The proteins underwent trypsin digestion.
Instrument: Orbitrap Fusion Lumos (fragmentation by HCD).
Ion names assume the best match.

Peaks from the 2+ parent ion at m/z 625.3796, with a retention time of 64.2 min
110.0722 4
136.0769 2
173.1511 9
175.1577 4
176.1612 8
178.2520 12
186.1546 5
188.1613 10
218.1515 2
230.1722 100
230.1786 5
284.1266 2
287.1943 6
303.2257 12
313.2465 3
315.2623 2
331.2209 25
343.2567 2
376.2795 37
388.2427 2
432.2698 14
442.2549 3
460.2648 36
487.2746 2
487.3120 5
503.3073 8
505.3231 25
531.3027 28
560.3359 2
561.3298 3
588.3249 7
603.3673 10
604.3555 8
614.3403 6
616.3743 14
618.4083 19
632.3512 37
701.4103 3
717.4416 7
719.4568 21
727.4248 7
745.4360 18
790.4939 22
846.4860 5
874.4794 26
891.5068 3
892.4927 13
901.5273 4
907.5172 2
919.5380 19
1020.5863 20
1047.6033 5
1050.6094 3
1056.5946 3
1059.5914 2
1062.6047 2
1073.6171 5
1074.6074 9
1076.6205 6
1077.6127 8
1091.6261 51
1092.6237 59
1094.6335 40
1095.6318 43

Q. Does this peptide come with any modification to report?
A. Yes. What should be reported: a TMT 6/10/11-plex tag on the N-terminus, deamidation on Q6 and a TMT 6/10/11-plex tag on K7.

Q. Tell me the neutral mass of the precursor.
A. It comes to 1248.745 Da, via (m/z − 1.00728) × 2.

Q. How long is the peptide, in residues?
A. Length: 7 residues.

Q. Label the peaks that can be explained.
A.
230.17,cleaved tag
376.28,y1
632.35,b4
460.26,b2
531.30,b3
874.48,b6
331.22,b1
505.32,y2
790.49,y5
719.46,y4
919.54,y6
618.41,y3
745.44,b5
432.27,a2
616.37,parent-H2O++
303.23,a1
503.31,a3
604.36,a4
727.42,b5-H2O
717.44,a5
614.34,b4-H2O
846.49,a6
487.31,y2-H2O
901.53,y6-H2O
442.25,b2-H2O

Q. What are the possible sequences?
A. (tmt)-TEATLQ(deam)K(tmt) - 0.99

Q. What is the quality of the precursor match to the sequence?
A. Error in ppm: +9.2 (calculated m/z 625.3738).

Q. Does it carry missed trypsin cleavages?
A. It has none.